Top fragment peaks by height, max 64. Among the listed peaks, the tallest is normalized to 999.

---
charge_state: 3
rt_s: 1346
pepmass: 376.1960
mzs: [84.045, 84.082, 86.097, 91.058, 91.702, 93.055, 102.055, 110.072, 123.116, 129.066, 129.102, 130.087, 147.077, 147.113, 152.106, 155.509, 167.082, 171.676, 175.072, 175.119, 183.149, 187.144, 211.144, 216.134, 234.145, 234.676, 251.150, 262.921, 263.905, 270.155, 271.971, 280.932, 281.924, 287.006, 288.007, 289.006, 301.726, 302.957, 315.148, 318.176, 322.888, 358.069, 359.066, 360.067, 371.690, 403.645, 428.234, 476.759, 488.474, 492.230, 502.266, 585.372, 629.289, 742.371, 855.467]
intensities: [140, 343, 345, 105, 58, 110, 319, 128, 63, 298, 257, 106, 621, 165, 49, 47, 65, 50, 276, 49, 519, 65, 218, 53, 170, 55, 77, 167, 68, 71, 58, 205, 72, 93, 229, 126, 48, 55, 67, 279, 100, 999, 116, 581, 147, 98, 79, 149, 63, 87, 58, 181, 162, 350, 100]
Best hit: SSPILHEESK
Certainty: 99%
Elemental formula: C48H79N13O18
Intensity explained: 44%
Bond coverage: 7 of 9
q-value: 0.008
Protein: Exodeoxyribonuclease 1 (EXO1, P39875)
Taxon: Saccharomyces cerevisiae
Termini: one end was not made by the enzyme
Annotation: 147.077 a2, 742.371 y6, 86.097 imm L/I, 84.082 imm K-NH3, 102.055 imm E, 318.176 b6 2+, 175.072 b2, 129.102 y1-H2O, 234.145 y2, 147.113 y1, 629.289 y5, 476.759 y8 2+, 371.690 y6 2+, 84.045 imm E-H2O, 110.072 imm H, 130.087 y1-NH3, 492.230 y4, 428.234 y7 2+, 315.148 y5 2+, 216.134 y2-H2O

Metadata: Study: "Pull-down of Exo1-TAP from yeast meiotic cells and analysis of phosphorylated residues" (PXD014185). The specimen is from Saccharomyces cerevisiae. The sample: strain: VBD2070; material: meiotic cells; genotype: ndt80 deletion, Exo1-TAP, inducible CDC5; treatment: CDC5 induction; time: 8 h 15 min in meiosis (1 h 15 min after CDC5 induction); medium: sporulation medium; extract: Exo1-TAP pull-down, excised gel band. The proteins underwent trypsin digestion. Fragment spectra were generated by HCD and measured on Q Exactive HF-X.